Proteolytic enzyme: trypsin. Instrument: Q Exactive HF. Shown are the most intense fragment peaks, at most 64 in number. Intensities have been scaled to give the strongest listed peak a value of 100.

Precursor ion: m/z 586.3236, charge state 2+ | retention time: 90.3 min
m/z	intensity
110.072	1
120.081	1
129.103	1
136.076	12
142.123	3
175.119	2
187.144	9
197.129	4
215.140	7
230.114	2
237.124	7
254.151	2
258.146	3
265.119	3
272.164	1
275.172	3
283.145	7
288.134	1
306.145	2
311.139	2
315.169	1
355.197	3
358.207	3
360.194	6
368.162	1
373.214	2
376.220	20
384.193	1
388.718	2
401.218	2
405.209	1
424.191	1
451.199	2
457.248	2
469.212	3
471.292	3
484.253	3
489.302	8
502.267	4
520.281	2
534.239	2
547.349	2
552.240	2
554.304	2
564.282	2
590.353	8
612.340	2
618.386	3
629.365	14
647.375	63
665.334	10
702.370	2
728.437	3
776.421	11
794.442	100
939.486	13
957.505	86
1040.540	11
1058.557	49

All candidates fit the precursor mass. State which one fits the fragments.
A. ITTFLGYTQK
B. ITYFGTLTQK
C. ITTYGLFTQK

Candidate B. Matched ions (b and y): 6 for A, 9 for B and 5 for C.

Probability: 99%
What each peak is: 120.081: Imm-F, 129.103: y1-H2O, 136.076: Imm-Y, 187.144: a2, 197.129: b2-H2O, 215.140: b2, 230.114: TQ internal, 237.124: TY-CO internal, 254.151: GTL-H2O internal, 258.146: y2-NH3, 265.119: TY internal, 272.164: GTL internal, 275.172: y2, 283.145: YF-CO internal, 288.134: FGT-H2O internal, 306.145: FGT internal, 311.139: YF internal, 358.207: y3-H2O, 360.194: b3-H2O, 368.162: YFG internal, 376.220: y3, 388.718: y7-H2O++, 469.212: TYFG internal, 471.292: y4-H2O, 489.302: y4, 564.282: b5-H2O, 590.353: y5, 629.365: y6-H2O, 647.375: y6, 665.334: b6-H2O, 794.442: y7, 939.486: y8-H2O, 957.505: y8, 1040.540: y9-H2O, 1058.557: y9